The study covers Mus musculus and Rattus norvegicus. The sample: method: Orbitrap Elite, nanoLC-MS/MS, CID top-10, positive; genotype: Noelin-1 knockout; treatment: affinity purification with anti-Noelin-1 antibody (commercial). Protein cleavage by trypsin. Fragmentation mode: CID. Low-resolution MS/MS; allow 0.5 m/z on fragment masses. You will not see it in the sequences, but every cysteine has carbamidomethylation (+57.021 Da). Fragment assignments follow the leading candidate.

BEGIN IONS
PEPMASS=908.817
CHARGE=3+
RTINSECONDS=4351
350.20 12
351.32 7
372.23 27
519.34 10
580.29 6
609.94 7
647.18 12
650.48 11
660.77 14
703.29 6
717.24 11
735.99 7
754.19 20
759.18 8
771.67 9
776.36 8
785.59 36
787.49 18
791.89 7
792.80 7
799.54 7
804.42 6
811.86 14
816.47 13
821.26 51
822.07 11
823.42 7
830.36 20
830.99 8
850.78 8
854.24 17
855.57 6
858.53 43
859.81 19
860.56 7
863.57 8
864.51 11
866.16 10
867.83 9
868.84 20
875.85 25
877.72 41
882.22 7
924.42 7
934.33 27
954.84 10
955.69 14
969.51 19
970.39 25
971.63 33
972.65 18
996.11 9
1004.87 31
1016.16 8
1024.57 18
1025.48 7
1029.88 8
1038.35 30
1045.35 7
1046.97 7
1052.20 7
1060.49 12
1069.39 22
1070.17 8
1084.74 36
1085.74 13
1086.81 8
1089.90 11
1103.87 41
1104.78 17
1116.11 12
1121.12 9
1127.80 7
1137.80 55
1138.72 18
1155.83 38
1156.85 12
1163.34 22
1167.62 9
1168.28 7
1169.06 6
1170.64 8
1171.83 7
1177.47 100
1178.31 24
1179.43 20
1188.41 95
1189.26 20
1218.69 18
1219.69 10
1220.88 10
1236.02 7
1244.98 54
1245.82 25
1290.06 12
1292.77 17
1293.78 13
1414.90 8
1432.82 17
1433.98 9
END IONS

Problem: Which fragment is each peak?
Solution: 350.20 b3, 372.23 y3, 519.34 y4, 609.94 b11++, 647.18 y11++ or b18+++, 650.48 y5, 660.77 b12++, 717.24 b13++ or b6, 754.19 y13++, 759.18 y20+++, 785.59 b14++, 787.49 y6, 816.47 b7, 821.26 b15++, 858.53 y7, 877.72 b16++, 934.33 b17++, 969.51 b18++, 971.63 y8, 972.65 y8 isotope, 1004.87 y18++, 1038.35 b19++, 1069.39 y19++, 1084.74 y9, 1085.74 y9 isotope, 1103.87 b20++ or b10, 1137.80 y20++, 1155.83 y10, 1156.85 y10 isotope, 1168.28 b21-H2O++, 1177.47 b21++, 1188.41 y21++, 1218.69 b11, 1219.69 b11 isotope, 1244.98 y22++, 1290.06 b23++, 1292.77 y11, 1293.78 y11 isotope, 1414.90 b13-H2O, 1432.82 b13, 1433.98 b13 isotope

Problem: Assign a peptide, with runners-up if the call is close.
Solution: VHITHEVSSLDTLHALIAHMFPQK (0.99)